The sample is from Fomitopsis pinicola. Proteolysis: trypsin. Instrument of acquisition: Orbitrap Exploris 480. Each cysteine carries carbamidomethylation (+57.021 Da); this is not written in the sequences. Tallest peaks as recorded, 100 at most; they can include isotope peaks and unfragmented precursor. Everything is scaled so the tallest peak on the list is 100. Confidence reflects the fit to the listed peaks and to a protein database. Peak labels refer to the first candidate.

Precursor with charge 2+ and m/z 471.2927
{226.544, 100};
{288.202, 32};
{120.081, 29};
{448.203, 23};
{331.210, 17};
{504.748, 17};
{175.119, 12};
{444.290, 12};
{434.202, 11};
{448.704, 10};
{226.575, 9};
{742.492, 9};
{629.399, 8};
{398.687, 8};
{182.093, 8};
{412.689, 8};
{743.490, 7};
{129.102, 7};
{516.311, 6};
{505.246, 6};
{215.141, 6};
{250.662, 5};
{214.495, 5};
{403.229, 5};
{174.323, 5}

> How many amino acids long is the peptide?
8 residues in total.

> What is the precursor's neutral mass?
940.571 Da, i.e. (m/z − 1.00728) × 2.

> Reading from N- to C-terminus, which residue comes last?
R, that is, arginine.

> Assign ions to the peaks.
288.202  y2
175.119  y1
629.399  y5
182.093  b2-18
516.311  y4
403.229  y3

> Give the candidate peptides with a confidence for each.
QALLLDLR
How sure: very high

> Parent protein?
Aminoglycoside phosphotransferase domain-containing protein (DAEQUDRAFT_724539, A0A165RUB2, Daedalea quercina), residues 142 to 149; it is shared, with other genes numbering 1.

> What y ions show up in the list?
y1, y2, y3, y4 and y5.

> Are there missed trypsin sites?
No missed cleavages.

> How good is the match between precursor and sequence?
Calculated m/z: 471.2926; error: +0.3 ppm.